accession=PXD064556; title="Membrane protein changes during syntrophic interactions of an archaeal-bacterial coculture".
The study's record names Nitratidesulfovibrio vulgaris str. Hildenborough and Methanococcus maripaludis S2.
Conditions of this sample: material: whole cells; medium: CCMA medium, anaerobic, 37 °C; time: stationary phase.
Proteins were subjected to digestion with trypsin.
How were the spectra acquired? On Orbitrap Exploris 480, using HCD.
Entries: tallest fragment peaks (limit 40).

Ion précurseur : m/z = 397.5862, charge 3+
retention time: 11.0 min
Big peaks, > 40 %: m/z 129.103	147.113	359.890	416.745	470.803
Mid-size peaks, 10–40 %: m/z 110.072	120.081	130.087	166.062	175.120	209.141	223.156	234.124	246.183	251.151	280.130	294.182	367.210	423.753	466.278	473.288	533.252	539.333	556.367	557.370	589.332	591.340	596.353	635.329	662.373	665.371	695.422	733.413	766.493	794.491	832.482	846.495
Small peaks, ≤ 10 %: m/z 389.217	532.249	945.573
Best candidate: IHAARPSIVVK (prob. 99%)
Modified residues: none
Theoretical neutral mass: 1189.7295 Da
Mass error: +6.1 ppm
Matched intensity: 54%
Backbone bonds with an ion: 6 of 10
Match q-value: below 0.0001
From protein: Aminodeoxyfutalosine synthase (mqnE, Q727U8)
Position in protein: 135-145
Protein's organism: Nitratidesulfovibrio vulgaris
Observed mass: 1189.737 Da
Residues the ladder does not order: A3-S7
Peak identities:
- imm(H), 110.072
- y1-H2O, 129.103
- y1-NH3, 130.087
- y1, 147.113
- a2, 223.156
- y2, 246.183
- b2, 251.151
- y10^3+, 359.890
- b7^2+, 367.210
- b8^2+, 423.753
- y9^2+, 470.803
- b9^2+, 473.288
- y10^2+, 539.333
- b7, 733.413
- b8, 846.495
- b9, 945.573